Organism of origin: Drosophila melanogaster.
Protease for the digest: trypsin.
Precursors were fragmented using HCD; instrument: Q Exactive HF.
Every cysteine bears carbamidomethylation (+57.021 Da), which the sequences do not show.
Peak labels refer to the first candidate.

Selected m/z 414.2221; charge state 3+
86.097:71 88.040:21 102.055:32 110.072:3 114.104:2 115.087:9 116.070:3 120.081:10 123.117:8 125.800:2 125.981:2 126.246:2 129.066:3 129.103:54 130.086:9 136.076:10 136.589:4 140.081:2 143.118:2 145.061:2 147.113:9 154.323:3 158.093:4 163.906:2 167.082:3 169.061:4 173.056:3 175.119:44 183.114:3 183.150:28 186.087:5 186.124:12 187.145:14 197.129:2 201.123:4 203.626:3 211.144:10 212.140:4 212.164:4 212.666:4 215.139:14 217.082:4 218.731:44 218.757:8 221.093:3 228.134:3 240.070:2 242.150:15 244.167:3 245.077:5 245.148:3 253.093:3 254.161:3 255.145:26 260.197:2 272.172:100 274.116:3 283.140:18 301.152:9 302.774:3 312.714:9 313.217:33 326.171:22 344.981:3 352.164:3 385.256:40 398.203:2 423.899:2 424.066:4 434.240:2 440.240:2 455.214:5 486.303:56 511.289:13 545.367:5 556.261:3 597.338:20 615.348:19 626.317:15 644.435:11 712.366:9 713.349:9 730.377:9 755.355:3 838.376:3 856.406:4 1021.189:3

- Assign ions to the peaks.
  y1 +R (175.119) | y2 +P (272.172) | y2^2 (136.589) | y3 +L (385.256) | y4 +T (486.303) | y5 +E (615.348) | y6 +D (730.377) | b2 +DG (173.056) | b3 +K (301.152) | b4 +P (398.203) | b5 +I (511.289) | b6 +D (626.317) | b7 +E (755.355) | b8 +T (856.406) | y1-17 (158.093) | y2-18 (254.161) | y2-17 (255.145) | y5-18 (597.338) | y6-18 (712.366) | y6-17 (713.349) | b3-18 (283.140) | a1 (88.040) | a2 (145.061) | int PI-28 (183.150) | int GK (186.124) | int TL-28 (187.145) | int TL-18 (197.129) | int PI (211.144) | int TL (215.139) | int DE-28 (217.082) | int DE (245.077) | int PID (326.171) | int PIDE (455.214) | int PIDET (556.261) | immonium L/I (86.097) | immonium E (102.055)

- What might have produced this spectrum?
  DGKPIDETLPR
P(correct): 99%

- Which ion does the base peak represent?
  Peak at m/z 272.172, assigned y2: the last 2 residues (PR), charge 1+.

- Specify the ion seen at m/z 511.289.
  The ion at m/z 511.289 is b5, corresponding to the first 5 residues (DGKPI), charge 1+.

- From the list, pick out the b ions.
  b2, b3, b4, b5, b6, b7 and b8.